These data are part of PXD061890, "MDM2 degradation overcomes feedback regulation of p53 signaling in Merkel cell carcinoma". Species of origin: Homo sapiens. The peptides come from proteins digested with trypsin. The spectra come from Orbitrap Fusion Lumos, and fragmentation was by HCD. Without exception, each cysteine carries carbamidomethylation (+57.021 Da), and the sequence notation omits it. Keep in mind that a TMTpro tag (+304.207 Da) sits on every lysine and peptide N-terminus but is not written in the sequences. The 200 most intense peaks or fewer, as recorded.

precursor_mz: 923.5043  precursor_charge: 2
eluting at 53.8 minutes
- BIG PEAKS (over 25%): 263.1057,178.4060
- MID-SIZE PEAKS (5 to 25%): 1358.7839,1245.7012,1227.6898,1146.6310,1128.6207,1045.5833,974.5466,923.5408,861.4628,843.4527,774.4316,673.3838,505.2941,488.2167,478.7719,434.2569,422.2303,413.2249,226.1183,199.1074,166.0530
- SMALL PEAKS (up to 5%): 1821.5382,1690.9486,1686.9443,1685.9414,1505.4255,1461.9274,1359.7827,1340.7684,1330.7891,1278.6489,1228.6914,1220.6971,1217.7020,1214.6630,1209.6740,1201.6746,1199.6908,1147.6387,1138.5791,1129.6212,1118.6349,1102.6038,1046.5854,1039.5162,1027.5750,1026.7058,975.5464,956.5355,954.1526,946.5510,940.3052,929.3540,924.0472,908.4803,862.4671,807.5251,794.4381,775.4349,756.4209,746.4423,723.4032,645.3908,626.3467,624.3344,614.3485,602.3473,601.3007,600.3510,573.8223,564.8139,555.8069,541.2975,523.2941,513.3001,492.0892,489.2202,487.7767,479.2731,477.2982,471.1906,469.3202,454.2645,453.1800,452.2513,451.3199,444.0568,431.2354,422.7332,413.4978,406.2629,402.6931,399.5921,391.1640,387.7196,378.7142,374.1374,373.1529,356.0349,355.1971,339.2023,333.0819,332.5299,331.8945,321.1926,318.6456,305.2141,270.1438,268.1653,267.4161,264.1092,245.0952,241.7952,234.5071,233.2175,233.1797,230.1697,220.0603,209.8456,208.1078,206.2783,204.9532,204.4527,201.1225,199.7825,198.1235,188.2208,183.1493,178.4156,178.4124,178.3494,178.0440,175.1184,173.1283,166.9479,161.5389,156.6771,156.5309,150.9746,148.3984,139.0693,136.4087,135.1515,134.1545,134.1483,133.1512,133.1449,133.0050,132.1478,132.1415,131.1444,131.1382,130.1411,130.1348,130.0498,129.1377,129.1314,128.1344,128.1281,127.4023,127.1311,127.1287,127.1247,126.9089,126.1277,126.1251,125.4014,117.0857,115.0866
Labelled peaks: 263.1057 is y2; 1227.6898 is b10-18; 488.2167 is y4; 861.4628 is b6; 1045.5833 is b8; 1358.7839 is b11; 505.2941 is b2; 1146.6310 is b9; 1128.6207 is b9-18; 974.5466 is b7; 1245.7012 is b10; 843.4527 is b6-18; 226.1183 is int. PQ; 199.1074 is y2-64; 434.2569 is b1; 166.0530 is y1; 774.4316 is b5; 673.3838 is b4; 601.3007 is y5; 956.5355 is b7-18; 128.1344 is tag reporter; 129.1314 is tag reporter; 129.1377 is tag reporter; 134.1483 is tag reporter; 130.1411 is tag reporter; 130.1348 is tag reporter; 132.1478 is tag reporter; 127.1311 is tag reporter; 134.1545 is tag reporter; 131.1382 is tag reporter; 133.1512 is tag reporter; 126.1277 is tag reporter; 135.1515 is tag reporter; 131.1444 is tag reporter; 128.1281 is tag reporter; 127.1247 is tag reporter; 132.1415 is tag reporter; 471.1906 is y4-17; 133.1449 is tag reporter; 946.5510 is a7; 1217.7020 is a10; 264.1092 is y2 M+1; 477.2982 is a2; 373.1529 is y3-18; 1228.6914 is b10-18 M+1; 1118.6349 is a9; 1046.5854 is b8 M+1; 1147.6387 is b9 M+1; 406.2629 is a1; 374.1374 is y3-17; 1330.7891 is a11; 862.4671 is b6 M+1; 198.1235 is int. PQ-28; 1359.7827 is b11 M+1; 339.2023 is int. LPQ; 645.3908 is a4; 1129.6212 is b9-18 M+1; 1340.7684 is b11-18; 541.2975 is int. PATSIA; 305.2141 is tag ion; 1027.5750 is b8-18; 756.4209 is b5-18; 602.3473 is b3; 391.1640 is y3; 975.5464 is b7 M+1; 489.2202 is y4 M+1; 201.1225 is int. SI; 270.1438 is int. PAT; 245.0952 is y2-18; 775.4349 is b5 M+1; 173.1283 is int. SI-28; 127.1287 is tag reporter; 126.1251 is tag reporter
Proposed peptide: EAPATSIATVLPQPM[Oxidation], secure
Formula: C75[13C]7H137N17[15N]2O26S; Monoisotopic mass: 1844.9878 Da; Explained intensity: 71%; Backbone bonds with an ion: 14 of 14; Taxon: Homo sapiens; Termini: one end was not made by the enzyme; Residues whose order the peaks leave open: none